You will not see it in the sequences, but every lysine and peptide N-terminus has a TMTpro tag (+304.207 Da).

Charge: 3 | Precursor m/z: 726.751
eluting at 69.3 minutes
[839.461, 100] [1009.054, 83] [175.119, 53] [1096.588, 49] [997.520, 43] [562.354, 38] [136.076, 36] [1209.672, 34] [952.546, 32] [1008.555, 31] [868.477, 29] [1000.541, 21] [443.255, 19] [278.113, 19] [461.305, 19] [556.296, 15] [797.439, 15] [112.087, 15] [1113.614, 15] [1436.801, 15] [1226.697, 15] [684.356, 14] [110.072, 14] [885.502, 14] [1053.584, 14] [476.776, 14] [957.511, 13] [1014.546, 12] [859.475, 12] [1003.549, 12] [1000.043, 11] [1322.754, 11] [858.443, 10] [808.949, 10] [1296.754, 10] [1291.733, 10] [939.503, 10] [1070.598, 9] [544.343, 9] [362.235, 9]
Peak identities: 112.09: R-NH3 immonium | 136.08: Y immonium | 175.12: y1 | 278.11: internal YN | 362.24: b1 | 443.26: y7++ | 461.31: b2 | 544.34: b3-H2O | 556.30: y4-NH3 | 562.35: b3 | 684.36: y5-NH3 | 797.44: y6-NH3 | 808.95: y13++ | 839.46: b5 | 859.48: y14++ | 868.48: y7-NH3 | 885.50: y7 | 952.55: b6 | 997.52: y8-NH3 | 1014.55: y8 | 1096.59: y9-NH3 | 1113.61: y9 | 1209.67: y10-NH3 | 1226.70: y10 | 1322.75: y11-NH3 | 1436.80: y12-NH3
Best hit: GVTYNIIVEALQNQRR (99%)
PTMs: only the fixed ones; Share of listed intensity explained: 71%; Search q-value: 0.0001; From protein: Fibronectin (Fn1, P11276); Residues: 2255-2270; Organism: Mus musculus; Observed mass: 2177.231 Da

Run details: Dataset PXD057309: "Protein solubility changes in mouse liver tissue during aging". Taxon: Mus musculus. The sample: run type: fraction series; material: liver; fraction: 15. Digestion enzyme: trypsin. MS instrument: Orbitrap Exploris 480 | fragmentation: HCD.